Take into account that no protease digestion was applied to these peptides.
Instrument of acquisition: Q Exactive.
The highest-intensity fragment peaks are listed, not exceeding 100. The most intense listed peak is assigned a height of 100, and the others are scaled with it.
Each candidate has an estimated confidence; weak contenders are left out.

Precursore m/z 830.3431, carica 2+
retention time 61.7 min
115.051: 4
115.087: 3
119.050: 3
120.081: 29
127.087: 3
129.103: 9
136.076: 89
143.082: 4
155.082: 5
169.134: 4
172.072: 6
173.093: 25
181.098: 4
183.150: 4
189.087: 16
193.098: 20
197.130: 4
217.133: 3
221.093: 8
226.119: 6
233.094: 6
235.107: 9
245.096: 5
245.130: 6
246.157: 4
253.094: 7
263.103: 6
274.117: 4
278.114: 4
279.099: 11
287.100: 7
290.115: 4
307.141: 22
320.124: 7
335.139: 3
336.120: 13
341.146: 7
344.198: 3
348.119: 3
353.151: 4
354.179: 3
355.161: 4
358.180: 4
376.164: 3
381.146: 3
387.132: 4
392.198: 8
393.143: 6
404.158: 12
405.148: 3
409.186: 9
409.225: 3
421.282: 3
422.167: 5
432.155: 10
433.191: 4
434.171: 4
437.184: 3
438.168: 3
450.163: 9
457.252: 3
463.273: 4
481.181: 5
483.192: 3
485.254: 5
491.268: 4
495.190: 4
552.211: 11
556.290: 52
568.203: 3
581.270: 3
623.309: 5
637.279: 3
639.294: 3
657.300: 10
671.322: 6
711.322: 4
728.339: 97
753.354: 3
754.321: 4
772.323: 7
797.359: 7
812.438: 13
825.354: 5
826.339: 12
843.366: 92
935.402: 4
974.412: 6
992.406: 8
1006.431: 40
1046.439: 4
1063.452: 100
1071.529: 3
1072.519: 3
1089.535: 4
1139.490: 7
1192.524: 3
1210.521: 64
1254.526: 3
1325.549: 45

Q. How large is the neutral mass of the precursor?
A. 1658.672 Da, calculated as (m/z − 1.00728) × 2.

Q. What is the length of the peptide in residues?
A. The peptide is 15 residues long.

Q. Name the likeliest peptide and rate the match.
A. GGGYDFGYDGDFYRA
Assignment confidence: 0.99
Competing matches: none close

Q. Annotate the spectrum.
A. y2 at 246.16; y3 at 409.23; y4 at 556.29; y5 at 671.32; y6 at 728.34; y7 at 843.37; y8 at 1006.43; y9 at 1063.45; y10 at 1210.52; y11 at 1325.55; b2 at 115.05; b3 at 172.07; b4 at 335.14; b5 at 450.16; y3-NH3 at 392.20; y7-H2O at 825.35; y7-NH3 at 826.34; b5-H2O at 432.16; a4 at 307.14; a5 at 422.17; int GY-CO at 193.10; int GY at 221.09; int DF-CO at 235.11; int DF at 263.10; int GGY at 278.11; int YD at 279.10; int DFG at 320.12; int GYD at 336.12; int GGYD at 393.14; int GYDF at 483.19; imm F at 120.08; imm Y at 136.08

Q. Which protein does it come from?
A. Collagen alpha-2(I) chain (COL1A2, P08123), residues 1105 to 1119.

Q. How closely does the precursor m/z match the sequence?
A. theoretical_mz=830.3392; error=+4.8 ppm.

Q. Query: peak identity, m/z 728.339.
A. The peak at m/z 728.339 is y6: the last 6 residues (GDFYRA), charge 1+.